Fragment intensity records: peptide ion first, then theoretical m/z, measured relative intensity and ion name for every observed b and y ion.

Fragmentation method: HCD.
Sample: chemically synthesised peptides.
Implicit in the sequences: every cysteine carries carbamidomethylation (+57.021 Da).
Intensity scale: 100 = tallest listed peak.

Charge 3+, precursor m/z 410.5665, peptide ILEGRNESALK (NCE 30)
147.113 37 y1
227.175 10 b2
260.197 13 y2
331.234 3 y3
409.230 1 y7(2+)
418.266 7 y4
437.741 23 y8(2+)
502.262 90 y9(2+)
547.309 1 y5
558.804 100 y10(2+)
661.352 2 y6
874.474 3 y8
970.495 16 b9
1003.517 1 y9

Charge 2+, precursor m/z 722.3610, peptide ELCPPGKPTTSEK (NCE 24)
147.113 4 y1
243.134 7 b2
276.155 2 y2
363.187 2 y3
403.165 37 b3
472.756 4 y9(2+)
521.282 55 y10(2+)
597.270 1 b5
601.298 58 y11(2+)
657.840 5 y12(2+)
662.336 10 y6
782.387 2 b7
847.452 4 y8
944.505 15 y9
1041.557 100 y10
1201.588 3 y11
1297.609 4 b12

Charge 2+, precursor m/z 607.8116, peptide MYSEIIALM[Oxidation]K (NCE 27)
147.113 3 y1
294.148 12 y2
295.111 32 b2
382.143 9 b3
407.232 8 y3
478.269 25 y4
511.186 7 b4
542.291 2 y9(2+)
591.353 32 y5
624.270 4 b5
704.438 20 y6
737.354 1 b6
808.391 1 b7
833.480 16 y7
920.512 100 y8
1083.575 22 y9

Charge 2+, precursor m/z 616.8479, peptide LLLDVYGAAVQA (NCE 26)
227.175 60 b2
455.286 19 b4
679.341 44 y7
893.436 41 y9
1006.520 100 y10